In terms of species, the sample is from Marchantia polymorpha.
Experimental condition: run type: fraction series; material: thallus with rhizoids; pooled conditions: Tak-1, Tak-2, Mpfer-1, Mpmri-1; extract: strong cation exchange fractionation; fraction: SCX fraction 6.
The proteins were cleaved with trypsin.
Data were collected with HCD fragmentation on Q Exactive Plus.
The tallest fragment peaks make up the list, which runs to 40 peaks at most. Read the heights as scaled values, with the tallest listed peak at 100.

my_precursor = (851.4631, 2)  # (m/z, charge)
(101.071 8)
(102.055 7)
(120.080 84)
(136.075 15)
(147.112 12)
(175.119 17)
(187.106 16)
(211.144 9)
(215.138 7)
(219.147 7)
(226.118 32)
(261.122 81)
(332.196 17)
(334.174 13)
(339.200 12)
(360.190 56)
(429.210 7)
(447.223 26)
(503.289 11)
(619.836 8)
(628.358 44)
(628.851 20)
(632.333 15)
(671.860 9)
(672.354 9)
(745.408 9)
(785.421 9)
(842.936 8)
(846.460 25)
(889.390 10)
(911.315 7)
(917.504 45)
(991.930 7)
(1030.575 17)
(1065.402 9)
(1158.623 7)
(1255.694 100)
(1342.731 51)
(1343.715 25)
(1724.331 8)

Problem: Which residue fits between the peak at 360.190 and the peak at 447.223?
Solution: The gap amounts to 87.033; the matching residue is serine (S) at residue mass 87.032.

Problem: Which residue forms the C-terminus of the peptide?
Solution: R, that is, arginine.

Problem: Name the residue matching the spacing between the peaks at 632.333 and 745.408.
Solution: The gap equals 113.075 and corresponds to leucine or isoleucine (L/I), which has a residue mass of 113.084.

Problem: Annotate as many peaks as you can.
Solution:
y11: 1255.694
immonium F: 120.080
b2: 261.122
b3: 360.190
y12: 1342.731
y8: 917.504
y11(2+): 628.358
PQ internal: 226.118
b4: 447.223
y7: 846.460
y9: 1030.575
y1: 175.119
a3: 332.196
VS internal: 187.106
y5: 632.333
FVS internal: 334.174
PQL internal: 339.200
y4: 503.289
b7: 785.421
y6: 745.408
y12(2+): 671.860
y11-17(2+): 619.836
immonium Q: 101.071
parent-17(2+): 842.936
immonium E: 102.055
TL internal: 215.138
b4-18: 429.210

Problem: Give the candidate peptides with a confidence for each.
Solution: (ac)-AFVSPQLATLEQSLR 99%